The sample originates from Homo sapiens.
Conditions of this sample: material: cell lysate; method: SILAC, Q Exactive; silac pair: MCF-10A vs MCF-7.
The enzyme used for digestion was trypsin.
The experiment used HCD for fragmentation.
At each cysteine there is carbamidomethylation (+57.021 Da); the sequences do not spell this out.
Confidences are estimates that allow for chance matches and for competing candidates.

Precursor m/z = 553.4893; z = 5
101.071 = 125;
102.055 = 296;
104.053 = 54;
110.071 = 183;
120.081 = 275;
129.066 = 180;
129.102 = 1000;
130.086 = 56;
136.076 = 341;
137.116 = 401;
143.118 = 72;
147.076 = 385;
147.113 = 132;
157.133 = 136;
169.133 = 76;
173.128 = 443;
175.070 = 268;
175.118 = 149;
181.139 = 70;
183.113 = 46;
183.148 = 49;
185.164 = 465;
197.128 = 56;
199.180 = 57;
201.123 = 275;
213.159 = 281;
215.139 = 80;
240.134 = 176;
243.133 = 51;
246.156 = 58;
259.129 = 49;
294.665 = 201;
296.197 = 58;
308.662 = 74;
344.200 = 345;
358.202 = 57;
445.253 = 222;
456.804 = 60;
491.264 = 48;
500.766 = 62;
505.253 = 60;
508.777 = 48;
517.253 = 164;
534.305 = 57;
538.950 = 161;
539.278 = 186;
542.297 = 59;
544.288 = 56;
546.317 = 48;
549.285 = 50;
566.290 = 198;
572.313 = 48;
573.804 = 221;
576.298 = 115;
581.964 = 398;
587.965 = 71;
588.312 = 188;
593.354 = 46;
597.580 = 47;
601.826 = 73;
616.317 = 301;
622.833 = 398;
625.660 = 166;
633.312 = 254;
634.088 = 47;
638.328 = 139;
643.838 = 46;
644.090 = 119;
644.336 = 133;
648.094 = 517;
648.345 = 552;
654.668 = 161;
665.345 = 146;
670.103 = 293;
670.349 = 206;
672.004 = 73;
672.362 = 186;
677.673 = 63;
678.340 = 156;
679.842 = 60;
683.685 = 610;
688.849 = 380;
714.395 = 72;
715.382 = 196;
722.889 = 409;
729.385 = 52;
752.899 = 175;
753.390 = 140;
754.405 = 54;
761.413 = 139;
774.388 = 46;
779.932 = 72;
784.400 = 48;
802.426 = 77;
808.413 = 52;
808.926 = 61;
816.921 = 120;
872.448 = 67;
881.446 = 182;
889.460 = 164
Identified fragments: 683.685: y18^3+ | 147.076: a2 | 688.849: y12^2+ | 616.317: b5 | 102.055: E immonium | 175.070: b2 | 633.312: y5 | 445.253: y7^2+ | 573.804: y10^2+ | 566.290: b10^2+ | 715.382: b6 | 881.446: y15^2+ | 752.899: y13^2+ | 625.660: y16^3+ | 889.460: b8 | 517.253: b4 | 654.668: y17^3+ | 175.118: y1 | 638.328: y11^2+ | 761.413: y6 | 101.071: Q immonium | 816.921: y14^2+ | 802.426: b7 | 308.662: b5^2+ | 587.965: y15^3+ | 872.448: y15-H2O^2+ | 500.766: y8-H2O^2+ | 505.253: y4 | 679.842: y12-H2O^2+ | 246.156: y2 | 358.202: b6^2+ | 104.053: M immonium | 808.413: y14-NH3^2+ | 259.129: b4^2+ | 784.400: b7-H2O
Likeliest peptide: SSWRVVSSIEQKTEGAEKKQQMAR [high]
Modified residues: none
Theoretical neutral mass: 2762.4134 Da
Explained intensity: 34%
Cleavages seen: 18 of 23
Order not fixed by the main ion series: W3-R4, G15-E17, Q21-M22